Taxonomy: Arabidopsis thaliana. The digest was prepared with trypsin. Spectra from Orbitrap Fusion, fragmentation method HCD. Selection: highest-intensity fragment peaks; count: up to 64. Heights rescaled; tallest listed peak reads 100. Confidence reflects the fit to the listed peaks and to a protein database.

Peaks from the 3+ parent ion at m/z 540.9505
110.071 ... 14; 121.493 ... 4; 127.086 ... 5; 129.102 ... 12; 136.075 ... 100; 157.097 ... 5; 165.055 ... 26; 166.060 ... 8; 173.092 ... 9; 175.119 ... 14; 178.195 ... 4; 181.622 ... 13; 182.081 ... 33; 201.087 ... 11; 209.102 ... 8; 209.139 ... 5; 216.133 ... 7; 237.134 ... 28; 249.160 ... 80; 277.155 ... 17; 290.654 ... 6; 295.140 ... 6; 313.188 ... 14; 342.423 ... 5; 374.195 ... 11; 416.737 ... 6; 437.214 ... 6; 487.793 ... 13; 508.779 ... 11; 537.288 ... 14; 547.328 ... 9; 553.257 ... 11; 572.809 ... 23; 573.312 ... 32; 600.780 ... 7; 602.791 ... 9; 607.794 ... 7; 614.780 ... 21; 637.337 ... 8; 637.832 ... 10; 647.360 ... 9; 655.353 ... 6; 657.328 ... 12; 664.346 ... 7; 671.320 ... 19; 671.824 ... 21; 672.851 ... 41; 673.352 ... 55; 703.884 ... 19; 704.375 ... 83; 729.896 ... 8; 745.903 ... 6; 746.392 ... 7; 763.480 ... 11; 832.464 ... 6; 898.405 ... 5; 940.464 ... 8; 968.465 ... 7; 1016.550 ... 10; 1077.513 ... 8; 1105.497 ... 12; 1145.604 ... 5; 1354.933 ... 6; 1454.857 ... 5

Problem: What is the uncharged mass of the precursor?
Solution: The value is 1619.830 Da, the product of (m/z − 1.00728) and 3.

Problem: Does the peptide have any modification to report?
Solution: The answer is no.

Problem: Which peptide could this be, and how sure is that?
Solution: YIAEAGPSKPGLFDR (almost certain)

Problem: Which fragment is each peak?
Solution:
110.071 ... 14 n/a; 121.493 ... 4 n/a; 127.086 ... 5 n/a; 129.102 ... 12 n/a; 136.075 ... 100 Y immonium; 157.097 ... 5 n/a; 165.055 ... 26 n/a; 166.060 ... 8 n/a; 173.092 ... 9 int(AE-CO); 175.119 ... 14 y1; 178.195 ... 4 n/a; 181.622 ... 13 n/a; 182.081 ... 33 n/a; 201.087 ... 11 int(AE); 209.102 ... 8 n/a; 209.139 ... 5 n/a; 216.133 ... 7 int(SK); 237.134 ... 28 n/a; 249.160 ... 80 a2; 277.155 ... 17 b2; 290.654 ... 6 n/a; 295.140 ... 6 n/a; 313.188 ... 14 int(PSK); 342.423 ... 5 n/a; 374.195 ... 11 n/a; 416.737 ... 6 y7²⁺; 437.214 ... 6 y3; 487.793 ... 13 n/a; 508.779 ... 11 y9²⁺; 537.288 ... 14 y10²⁺; 547.328 ... 9 n/a; 553.257 ... 11 n/a; 572.809 ... 23 y11²⁺; 573.312 ... 32 y11²⁺ 13C; 600.780 ... 7 n/a; 602.791 ... 9 n/a; 607.794 ... 7 n/a; 614.780 ... 21 n/a; 637.337 ... 8 y12²⁺; 637.832 ... 10 y12²⁺ 13C; 647.360 ... 9 n/a; 655.353 ... 6 n/a; 657.328 ... 12 n/a; 664.346 ... 7 n/a; 671.320 ... 19 n/a; 671.824 ... 21 n/a; 672.851 ... 41 y13²⁺; 673.352 ... 55 y13²⁺ 13C; 703.884 ... 19 n/a; 704.375 ... 83 y6; 729.896 ... 8 n/a; 745.903 ... 6 n/a; 746.392 ... 7 n/a; 763.480 ... 11 n/a; 832.464 ... 6 y7; 898.405 ... 5 n/a; 940.464 ... 8 n/a; 968.465 ... 7 n/a; 1016.550 ... 10 y9; 1077.513 ... 8 n/a; 1105.497 ... 12 n/a; 1145.604 ... 5 n/a; 1354.933 ... 6 n/a; 1454.857 ... 5 n/a